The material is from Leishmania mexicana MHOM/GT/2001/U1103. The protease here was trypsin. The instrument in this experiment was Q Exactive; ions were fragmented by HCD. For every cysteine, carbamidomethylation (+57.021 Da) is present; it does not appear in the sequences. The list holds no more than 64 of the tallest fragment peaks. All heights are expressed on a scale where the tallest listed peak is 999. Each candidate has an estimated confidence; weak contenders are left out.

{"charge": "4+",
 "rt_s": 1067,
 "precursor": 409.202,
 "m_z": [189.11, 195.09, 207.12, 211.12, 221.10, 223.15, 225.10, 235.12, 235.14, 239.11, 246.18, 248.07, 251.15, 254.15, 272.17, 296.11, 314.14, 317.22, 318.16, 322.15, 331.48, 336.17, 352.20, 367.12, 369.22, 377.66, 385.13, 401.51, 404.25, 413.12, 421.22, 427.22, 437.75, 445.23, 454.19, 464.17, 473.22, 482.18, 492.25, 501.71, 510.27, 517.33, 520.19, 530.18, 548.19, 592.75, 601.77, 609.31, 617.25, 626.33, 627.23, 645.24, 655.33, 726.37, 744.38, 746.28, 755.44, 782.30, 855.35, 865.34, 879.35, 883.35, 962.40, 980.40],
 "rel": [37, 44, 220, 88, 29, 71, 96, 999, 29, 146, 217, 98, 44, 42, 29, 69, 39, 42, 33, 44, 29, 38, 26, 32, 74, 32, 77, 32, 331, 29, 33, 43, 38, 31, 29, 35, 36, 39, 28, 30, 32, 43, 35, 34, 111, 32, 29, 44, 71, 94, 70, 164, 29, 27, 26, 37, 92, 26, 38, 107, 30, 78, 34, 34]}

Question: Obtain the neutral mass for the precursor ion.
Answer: 1632.779 Da = 4 × (m/z − 1.00728).

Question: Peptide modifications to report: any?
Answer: No, none to report.

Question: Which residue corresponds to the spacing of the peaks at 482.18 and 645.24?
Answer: The gap is 163.06, which matches tyrosine (Y), residue mass 163.06.

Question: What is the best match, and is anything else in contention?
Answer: PHSCYPHTHISAVK
Match probability: 99%

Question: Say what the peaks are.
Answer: b2 235.12, y4 404.25, a2 207.12, y2 246.18, b5 645.24, int(HT) 239.11, int(HSCY) 548.19, int(SC) 248.07, int(HS) 225.10, y7 755.44, int(HT-CO) 211.12, int(HSC) 385.13, a5 617.25, int(HI-CO) 223.15, b5-H2O 627.23, int(HI) 251.15, b3 322.15, y5 517.33, y3 317.22, b4 482.18, int(PHT) 336.17, y8-H2O^2 437.75, int(PHTH) 473.22, b4-H2O 464.17, b8 980.40, int(PHT-H2O) 318.16, int(HSC-H2O) 367.12, b7 879.35, a4 454.19, int(HT-H2O) 221.10, int(THI) 352.20